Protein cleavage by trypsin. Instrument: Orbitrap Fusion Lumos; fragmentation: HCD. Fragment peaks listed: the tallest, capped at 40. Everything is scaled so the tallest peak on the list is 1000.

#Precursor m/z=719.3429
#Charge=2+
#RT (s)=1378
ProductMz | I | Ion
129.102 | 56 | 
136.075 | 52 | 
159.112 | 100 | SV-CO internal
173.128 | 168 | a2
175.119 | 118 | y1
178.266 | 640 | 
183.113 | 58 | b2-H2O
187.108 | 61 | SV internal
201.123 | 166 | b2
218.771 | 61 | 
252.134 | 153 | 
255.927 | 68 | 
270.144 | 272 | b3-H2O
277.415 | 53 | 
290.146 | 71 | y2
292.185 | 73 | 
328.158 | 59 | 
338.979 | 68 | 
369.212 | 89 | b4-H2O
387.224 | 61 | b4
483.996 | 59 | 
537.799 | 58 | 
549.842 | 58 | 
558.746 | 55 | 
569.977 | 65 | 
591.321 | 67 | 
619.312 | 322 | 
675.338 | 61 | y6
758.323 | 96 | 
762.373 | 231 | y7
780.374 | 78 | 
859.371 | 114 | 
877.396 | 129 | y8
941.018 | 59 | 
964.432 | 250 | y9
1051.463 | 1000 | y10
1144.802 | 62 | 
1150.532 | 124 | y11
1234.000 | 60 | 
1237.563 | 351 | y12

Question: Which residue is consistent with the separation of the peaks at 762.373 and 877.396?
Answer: The peaks are 115.023 apart, matching aspartate (D) with residue mass 115.027.

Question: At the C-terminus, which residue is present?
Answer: Arginine, R.

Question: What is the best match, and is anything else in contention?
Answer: VTSVSSDSQTGVDR (prob. 99%)

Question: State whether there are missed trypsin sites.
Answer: None.

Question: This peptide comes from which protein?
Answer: Receptor-type tyrosine-protein phosphatase zeta (PTPRZ1, A0A096MQ68, Papio anubis), residues 1491 to 1504.

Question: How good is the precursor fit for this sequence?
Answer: Error -2.1 ppm vs. calculated m/z 719.3444.